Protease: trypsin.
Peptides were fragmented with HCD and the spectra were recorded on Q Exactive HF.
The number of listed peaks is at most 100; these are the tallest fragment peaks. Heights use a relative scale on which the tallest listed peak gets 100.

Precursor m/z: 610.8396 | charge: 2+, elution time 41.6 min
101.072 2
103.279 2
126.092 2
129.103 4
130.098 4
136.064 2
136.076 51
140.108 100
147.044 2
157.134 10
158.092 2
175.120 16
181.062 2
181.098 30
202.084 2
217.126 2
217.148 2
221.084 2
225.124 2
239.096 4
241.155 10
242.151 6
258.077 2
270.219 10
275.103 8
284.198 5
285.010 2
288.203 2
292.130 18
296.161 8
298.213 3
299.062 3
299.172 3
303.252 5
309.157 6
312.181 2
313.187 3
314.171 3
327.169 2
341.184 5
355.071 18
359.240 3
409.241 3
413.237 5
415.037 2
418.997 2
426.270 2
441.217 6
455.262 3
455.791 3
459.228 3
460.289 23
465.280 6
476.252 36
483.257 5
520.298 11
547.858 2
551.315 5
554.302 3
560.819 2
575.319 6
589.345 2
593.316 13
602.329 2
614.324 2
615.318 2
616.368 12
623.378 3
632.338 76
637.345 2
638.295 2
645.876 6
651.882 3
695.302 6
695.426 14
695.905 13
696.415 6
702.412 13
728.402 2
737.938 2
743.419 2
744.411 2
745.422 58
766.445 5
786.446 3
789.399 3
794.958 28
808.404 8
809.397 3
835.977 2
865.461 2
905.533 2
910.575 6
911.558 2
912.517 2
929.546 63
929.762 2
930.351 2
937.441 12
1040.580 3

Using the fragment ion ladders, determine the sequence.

Taking the precursor at m/z 610.8396 with its charge of 2+, we get a neutral mass of 1219.665 Da.

y ladder, starting at 19.018 for water plus a proton, read from the C-terminus:
y1 175.120: +156.102 = R
y ion 359.240: +184.120 = a gap that fits A + L/I (order open)
y ion 460.289: +101.049 = T
y ion 575.319: +115.030 = D
y ion 632.338: +57.019 = G
y ion 745.422: +113.084 = L/I
y ion 929.546: +184.124 = a gap that fits A + L/I (order open)
From the final y ion to the whole peptide (MH+): 291.13 = a gap that fits Q + Y (order open)

b ladder, read from the N-terminal end, beginning with a proton (1.007):
b2 292.130: +291.123 = a gap that fits Q + Y (order open)
b ion 476.252: +184.122 = a gap that fits A + L/I (order open)

The steps fix [291.123 Da][184.122 Da]LGDT[184.120 Da]R, where a mass stands for residues that they leave open. L = Leu or Ile.

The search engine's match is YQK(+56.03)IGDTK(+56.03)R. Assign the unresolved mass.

291.123 = YQ (calculated 291.122)
184.122 = K(+56.03) (calculated 184.121)
184.120 = K(+56.03) (calculated 184.121)
The whole peptide comes to 1219.656 Da, against 1219.665 measured.

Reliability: fairly confident
Fragment assignments: Q immonium at 101.07 | Y immonium at 136.08 | y1-NH3 at 158.09 | y1 at 175.12 | internal K(+56.03)I-CO at 270.22 | b2-NH3 at 275.10 | b2 at 292.13 | internal K(+56.03)I at 298.21 | internal QK(+56.03) at 313.19 | y2 at 359.24 | internal QK(+56.03)I at 426.27 | b3-NH3 at 459.23 | y3 at 460.29 | y7^2 at 465.28 | b3 at 476.25 | y8-H2O^2 at 520.30 | y4 at 575.32 | precursor-NH3^2 at 602.33 | y5-H2O at 614.32 | y5-NH3 at 615.32 | y5 at 632.34 | y6-NH3 at 728.40 | y6 at 745.42 | y7-NH3 at 912.52 | y7 at 929.55 | y8-NH3 at 1040.58